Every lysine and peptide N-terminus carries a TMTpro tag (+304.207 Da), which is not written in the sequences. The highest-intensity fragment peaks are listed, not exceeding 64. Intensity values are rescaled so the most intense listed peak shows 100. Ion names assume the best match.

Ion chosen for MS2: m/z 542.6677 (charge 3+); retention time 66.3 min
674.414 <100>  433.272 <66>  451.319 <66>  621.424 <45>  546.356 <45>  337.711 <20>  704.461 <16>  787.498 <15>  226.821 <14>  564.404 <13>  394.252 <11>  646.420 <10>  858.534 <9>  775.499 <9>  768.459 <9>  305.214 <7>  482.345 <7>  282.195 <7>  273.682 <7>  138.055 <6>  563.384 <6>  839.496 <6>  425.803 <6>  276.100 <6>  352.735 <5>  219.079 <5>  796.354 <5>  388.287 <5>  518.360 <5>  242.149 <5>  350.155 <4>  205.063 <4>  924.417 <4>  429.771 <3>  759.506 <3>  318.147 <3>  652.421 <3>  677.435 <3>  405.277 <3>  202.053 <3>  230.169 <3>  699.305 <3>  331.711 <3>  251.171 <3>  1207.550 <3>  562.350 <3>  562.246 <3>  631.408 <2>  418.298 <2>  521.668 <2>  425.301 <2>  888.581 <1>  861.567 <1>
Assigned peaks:
mz,ion
451.32,y1 +K
564.40,y2 +L
621.42,y3 +G
768.46,y4 +M(ox)
839.50,y5 +A
433.27,b1 +Q
546.36,b2 +L
674.41,b3 +Q
787.50,b4 +I
858.53,b5 +A
704.46,y4-CH4SO
775.50,y5-CH4SO
888.58,y6-CH4SO
405.28,a1
518.36,a2
646.42,a3
759.51,a4
205.06,internal M(ox)G
219.08,internal AM(ox)
242.15,internal LQ
276.10,internal AM(ox)G
318.15,internal M(ox)GL
305.21,cleaved tag
Putative peptide: QLQIAM(ox)GLK
Confidence: 0.99
Monoisotopic mass: 1624.9831 Da
Intensity explained: 75%
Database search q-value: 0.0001
Order not shown by the fragments: none
Likely co-fragmented peptide: IKLPWGAPHEEER, charge 4, m/z 543.31; its peaks: y4 562.25, y5 699.31, y6 796.35, y8 924.42, y10 1207.55

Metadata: Digestion of the proteins employed trypsin. For these measurements the instrument was Orbitrap Fusion Lumos.